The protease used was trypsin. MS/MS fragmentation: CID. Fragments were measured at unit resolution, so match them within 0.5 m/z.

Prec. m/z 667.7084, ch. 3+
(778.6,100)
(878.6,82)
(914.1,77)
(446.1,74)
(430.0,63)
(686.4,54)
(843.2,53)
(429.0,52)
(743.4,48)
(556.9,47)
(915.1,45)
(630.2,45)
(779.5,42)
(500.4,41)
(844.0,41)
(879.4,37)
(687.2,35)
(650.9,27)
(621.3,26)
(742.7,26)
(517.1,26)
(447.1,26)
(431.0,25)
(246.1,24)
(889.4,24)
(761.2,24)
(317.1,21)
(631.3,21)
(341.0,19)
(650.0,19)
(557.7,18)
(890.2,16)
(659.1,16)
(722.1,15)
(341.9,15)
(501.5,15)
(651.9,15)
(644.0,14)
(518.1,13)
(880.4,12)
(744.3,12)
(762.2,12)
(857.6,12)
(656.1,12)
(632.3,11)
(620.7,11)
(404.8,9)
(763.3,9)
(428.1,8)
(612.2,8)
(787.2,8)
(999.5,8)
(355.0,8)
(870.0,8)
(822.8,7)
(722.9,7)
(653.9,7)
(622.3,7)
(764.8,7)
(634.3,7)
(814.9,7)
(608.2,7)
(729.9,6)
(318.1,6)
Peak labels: 246.1 -> y2 +AR, 317.1 -> y3 +A, 446.1 -> y4 +E, 517.1 -> y5 +A, 630.2 -> y6 +I, 761.2 -> y7 +M, 889.4 -> y8 +Q, 857.6 -> b7, 999.5 -> b9 +AA, 500.4 -> b9^2+, 556.9 -> b10^2+ +I, 742.7 -> b13^2+ +QMI, 778.6 -> b14^2+ +A, 843.2 -> b15^2+ +E, 878.6 -> b16^2+ +A, 914.1 -> b17^2+ +A, 428.1 -> y4-18, 447.1 -> y4 isotope, 762.2 -> y7 isotope, 890.2 -> y8 isotope
Peptide call: RQAQFLLAAIQMIAEAAR
Estimated probability: 99%
Formula: C88H149N27O24S; Mass error: +2.2 ppm; Observed mass: 2000.103 Da